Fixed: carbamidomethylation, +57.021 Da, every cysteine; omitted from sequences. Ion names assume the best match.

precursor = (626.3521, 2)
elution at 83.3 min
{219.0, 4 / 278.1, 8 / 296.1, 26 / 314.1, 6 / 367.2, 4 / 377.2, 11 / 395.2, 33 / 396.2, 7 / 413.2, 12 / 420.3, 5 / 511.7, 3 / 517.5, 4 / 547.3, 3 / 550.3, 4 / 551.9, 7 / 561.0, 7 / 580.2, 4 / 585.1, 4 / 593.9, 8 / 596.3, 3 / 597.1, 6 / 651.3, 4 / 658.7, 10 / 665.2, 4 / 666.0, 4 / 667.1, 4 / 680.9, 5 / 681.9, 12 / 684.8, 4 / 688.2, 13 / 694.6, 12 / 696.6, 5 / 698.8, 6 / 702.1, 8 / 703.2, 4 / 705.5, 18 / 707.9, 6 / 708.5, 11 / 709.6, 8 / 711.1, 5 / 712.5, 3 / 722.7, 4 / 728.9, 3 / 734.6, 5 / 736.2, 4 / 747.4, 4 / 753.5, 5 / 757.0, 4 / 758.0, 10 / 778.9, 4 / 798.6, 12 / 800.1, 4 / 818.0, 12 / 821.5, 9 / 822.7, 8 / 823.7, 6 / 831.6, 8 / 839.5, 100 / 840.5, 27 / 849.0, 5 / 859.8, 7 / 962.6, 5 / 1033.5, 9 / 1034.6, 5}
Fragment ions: 219.0 [y(2) +SL], 839.5 [y(8)], 314.1 [b(3) +DPT], 413.2 [b(4) +V], 962.6 [b(9)], 1033.5 [b(10) +A], 596.3 [y(6)-H2O], 296.1 [b(3)-H2O], 395.2 [b(4)-H2O], 831.6 [b(8)-H2O], 821.5 [y(8)-H2O or a(8)], 396.2 [b(4)-H2O 13C], 840.5 [y(8) 13C], 1034.6 [b(10) 13C]
Plausible peptides:
  DPTVPKPNIASL | secure, 99%
Mods: none
Formula: C56H94N14O18
Calculated monoisotopic mass: 1250.6871 Da
Precursor error: +2.1 ppm
Matched intensity: 44%
Backbone bonds with an ion: 4 of 11
Neutral mass: 1250.690 Da
Residues whose order the peaks leave open: D1-T3, P5-I9, S11-L12

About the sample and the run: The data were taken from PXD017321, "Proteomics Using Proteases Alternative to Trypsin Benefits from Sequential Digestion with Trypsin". Species sampled: Schizosaccharomyces pombe OY26. Recorded for this sample: strain: oy26; material: whole cell lysate; extract: in-gel digest with AspN. Protein cleavage by Asp-N. Tandem mass spectra were obtained on LTQ Orbitrap Elite by means of CID fragmentation. Fragment tolerance: 0.5 m/z.